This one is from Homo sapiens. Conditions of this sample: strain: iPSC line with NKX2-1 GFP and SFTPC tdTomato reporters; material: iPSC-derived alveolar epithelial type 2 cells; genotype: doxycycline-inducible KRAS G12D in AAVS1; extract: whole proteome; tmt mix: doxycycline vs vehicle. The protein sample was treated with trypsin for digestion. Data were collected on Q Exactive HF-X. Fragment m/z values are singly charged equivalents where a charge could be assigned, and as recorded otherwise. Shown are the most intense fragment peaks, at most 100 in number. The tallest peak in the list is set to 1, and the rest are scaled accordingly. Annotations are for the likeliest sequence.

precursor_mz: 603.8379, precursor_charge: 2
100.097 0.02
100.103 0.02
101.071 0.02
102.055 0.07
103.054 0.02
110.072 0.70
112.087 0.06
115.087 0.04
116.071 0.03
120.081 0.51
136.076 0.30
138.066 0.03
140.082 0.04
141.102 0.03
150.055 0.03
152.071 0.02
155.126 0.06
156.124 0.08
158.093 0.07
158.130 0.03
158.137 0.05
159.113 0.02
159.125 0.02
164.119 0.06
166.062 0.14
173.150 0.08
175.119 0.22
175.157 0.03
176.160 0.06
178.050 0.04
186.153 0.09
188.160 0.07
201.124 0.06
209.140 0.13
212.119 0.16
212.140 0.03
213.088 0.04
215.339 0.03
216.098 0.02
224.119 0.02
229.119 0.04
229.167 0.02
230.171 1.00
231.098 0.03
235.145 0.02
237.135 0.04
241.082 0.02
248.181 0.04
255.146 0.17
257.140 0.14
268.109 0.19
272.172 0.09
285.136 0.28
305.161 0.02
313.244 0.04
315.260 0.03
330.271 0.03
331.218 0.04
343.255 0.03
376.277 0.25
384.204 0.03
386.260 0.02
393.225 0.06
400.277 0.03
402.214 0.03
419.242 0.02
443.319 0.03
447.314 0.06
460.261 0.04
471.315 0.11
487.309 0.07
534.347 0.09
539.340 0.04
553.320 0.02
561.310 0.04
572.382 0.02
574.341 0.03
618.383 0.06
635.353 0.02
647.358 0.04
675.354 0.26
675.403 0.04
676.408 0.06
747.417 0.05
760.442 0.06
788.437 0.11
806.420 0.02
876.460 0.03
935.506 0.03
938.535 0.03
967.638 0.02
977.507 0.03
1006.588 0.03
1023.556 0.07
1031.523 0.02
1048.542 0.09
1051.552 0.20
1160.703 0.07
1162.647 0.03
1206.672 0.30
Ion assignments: 175.119 (y1 +R), 272.172 (y2 +P), 419.242 (y3 +F), 747.417 (y6 +TNI), 876.460 (y7 +E), 331.218 (b1 +(tmt)-T), 460.261 (b2 +E), 561.310 (b3 +T), 675.354 (b4 +N), 788.437 (b5 +I), 935.506 (b6 +F), 158.093 (y1-NH3), 255.146 (y2-NH3), 402.214 (y3-NH3), 647.358 (a4), 760.442 (a5), 1206.672 (parent), 102.055 (Imm-E), 112.087 (Imm-R-NH3), 120.081 (Imm-F), 230.171 (tag ion)
Peptide call: (tmt)-TETNIFPR - very high, 99%
Intensity explained: 38%; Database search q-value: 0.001; From protein: DNA topoisomerase 3-alpha (TOP3A, Q13472); Position in protein: 365-372; Protein's organism: Homo sapiens; Neutral mass: 1205.661 Da; Order not fixed by the main ion series: none